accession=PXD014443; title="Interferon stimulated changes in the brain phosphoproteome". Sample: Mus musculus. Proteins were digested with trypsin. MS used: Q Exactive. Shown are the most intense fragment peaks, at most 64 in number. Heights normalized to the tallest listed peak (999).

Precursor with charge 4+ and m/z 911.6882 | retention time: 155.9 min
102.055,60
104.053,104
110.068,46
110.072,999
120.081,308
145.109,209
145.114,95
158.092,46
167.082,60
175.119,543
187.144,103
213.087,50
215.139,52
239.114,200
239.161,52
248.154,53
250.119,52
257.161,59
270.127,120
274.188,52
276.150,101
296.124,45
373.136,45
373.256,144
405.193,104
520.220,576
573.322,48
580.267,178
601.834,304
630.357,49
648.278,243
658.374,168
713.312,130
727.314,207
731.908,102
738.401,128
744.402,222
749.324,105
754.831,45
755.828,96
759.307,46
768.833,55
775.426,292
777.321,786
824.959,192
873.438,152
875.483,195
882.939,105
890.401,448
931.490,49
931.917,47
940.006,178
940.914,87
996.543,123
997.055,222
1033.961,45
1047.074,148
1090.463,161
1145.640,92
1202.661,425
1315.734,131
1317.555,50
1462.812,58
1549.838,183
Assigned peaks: 175.119 y1 +R, 274.188 y2 +V, 373.256 y3 +V, 630.357 y5 +QE, 744.402 y6 +N, 873.438 y7 +E, 1145.640 y8 +K(+144.10), 573.322 y8++, 1202.661 y9 +G, 601.834 y9++, 1315.734 y10 +L, 658.374 y10++, 1462.812 y11 +F, 731.908 y11++, 1549.838 y12 +S, 775.426 y12++, 824.959 y13++ +V, 875.483 y14++ +T, 940.006 y15++ +E, 996.543 y16++ +L, 1047.074 y17++ +T, 276.150 b1 +(+144.10)-M, 405.193 b2 +E, 520.220 b3 +D, 648.278 b4 +Q, 777.321 b5 +E, 890.401 b6 +L, 158.092 y1-NH3, 257.161 y2-NH3, 931.490 y15-NH3++, 759.307 b5-H2O, 1090.463 b8-H3PO4, 727.314 b11-H3PO4++, 248.154 a1, 749.324 a5, 187.144 internal TL-CO, 215.139 internal TL, 239.114 internal HT, 373.136 internal EDQ, 102.055 E immonium, 104.053 M immonium, 110.072 H immonium, 120.081 F immonium, 145.109 cleaved tag
Candidates:
- (+144.10)-MEDQELMS(+79.97)PEHTLETVSFLGK(+144.10)ENQEVVR: very high
Mass error: +1.3 ppm
Explained intensity: 84%
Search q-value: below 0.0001
Organism: Mus musculus
Neutral mass: 3642.724 Da
Stretches of unproven order: M7-H11, Q24-E25